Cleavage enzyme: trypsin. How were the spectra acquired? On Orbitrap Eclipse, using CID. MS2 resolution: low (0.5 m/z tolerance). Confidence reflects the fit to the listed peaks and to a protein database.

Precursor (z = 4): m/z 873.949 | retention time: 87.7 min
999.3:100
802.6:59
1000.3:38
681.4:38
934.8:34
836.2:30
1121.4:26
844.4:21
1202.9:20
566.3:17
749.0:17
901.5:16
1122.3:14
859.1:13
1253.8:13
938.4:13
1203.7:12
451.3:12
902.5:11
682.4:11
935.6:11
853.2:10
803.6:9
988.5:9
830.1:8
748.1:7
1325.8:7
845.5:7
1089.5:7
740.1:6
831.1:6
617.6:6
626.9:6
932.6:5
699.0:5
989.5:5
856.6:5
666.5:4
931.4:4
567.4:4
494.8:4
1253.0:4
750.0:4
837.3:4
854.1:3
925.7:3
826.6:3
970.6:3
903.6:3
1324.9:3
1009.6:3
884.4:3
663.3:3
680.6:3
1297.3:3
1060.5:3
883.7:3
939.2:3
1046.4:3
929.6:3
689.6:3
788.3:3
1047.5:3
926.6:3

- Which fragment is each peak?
  y1 = 451.3, y2 = 566.3, y3 = 681.4, y4 = 844.4, y5 = 901.5, y6 = 988.5, y6 2+ = 494.8, y7 = 1089.5, y8 2+ = 626.9, y10 2+ = 749.0, b6 = 1009.6, b11 2+ = 802.6, b12 2+ = 853.2, b13 2+ = 934.8, b14 2+ = 999.3, b16 2+ = 1121.4, b17 2+ = 1202.9, y3-H2O = 663.3, y5-NH3 = 884.4, y2 iso1 = 567.4, y3 iso1 = 682.4, y4 iso1 = 845.5, y5 iso1 = 902.5, y6 iso1 = 989.5

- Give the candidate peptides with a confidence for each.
  [+304.2071]-AIYDIERPDLITYEPFYTSGYDDK[+304.2071] (prob. 99%)

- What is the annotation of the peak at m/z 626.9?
  The peak at m/z 626.9 comes from y8 2+, that is, the last 8 residues (YTSGYDDK), charge 2+.